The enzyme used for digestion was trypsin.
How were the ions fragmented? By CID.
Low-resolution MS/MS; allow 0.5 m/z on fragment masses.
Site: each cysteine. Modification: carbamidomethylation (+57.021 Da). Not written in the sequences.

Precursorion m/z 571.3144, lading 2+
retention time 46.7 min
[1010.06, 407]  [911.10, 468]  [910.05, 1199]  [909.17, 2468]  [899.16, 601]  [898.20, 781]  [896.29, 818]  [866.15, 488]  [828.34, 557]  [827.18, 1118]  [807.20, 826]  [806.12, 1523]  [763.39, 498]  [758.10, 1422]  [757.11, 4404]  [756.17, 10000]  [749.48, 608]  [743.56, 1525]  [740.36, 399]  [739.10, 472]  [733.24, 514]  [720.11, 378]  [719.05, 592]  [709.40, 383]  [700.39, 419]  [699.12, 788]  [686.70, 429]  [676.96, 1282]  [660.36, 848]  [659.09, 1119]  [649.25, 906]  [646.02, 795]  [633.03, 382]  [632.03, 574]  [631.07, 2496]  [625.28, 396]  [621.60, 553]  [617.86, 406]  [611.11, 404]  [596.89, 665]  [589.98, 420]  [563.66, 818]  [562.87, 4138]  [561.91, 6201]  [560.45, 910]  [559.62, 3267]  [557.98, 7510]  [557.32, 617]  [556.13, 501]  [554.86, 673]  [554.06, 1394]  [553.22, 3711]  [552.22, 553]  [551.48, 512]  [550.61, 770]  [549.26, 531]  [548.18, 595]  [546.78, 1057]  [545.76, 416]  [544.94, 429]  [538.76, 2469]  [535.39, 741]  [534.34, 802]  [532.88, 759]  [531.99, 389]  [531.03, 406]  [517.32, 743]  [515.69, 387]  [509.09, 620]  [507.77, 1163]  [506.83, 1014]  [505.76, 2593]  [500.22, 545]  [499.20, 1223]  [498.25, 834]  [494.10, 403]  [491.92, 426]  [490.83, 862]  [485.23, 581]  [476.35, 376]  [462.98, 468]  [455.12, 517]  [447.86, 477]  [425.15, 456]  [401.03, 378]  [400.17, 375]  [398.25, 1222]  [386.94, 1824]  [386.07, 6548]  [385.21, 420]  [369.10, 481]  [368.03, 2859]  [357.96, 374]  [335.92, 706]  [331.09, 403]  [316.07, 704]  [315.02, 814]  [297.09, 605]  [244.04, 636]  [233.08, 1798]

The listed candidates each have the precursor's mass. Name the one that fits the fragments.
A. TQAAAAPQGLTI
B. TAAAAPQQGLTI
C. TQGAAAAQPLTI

B. Matching b and y ions: 7 for A, 13 for B and 6 for C.

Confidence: 0.99
Peaks accounted for: 756.17 = y7; 386.07 = b5; 561.91 = precursor-H2O^2+; 757.11 = y7 isotope; 368.03 = b5-H2O; 909.17 = b10; 386.94 = b5 isotope; 233.08 = y2; 910.05 = b10 isotope; 659.09 = y6; 827.18 = y8; 315.02 = b4; 898.20 = y9; 244.04 = b3; 297.09 = b4-H2O; 828.34 = y8 isotope; 369.10 = b5-H2O isotope; 531.03 = y5; 611.11 = b7; 357.96 = a5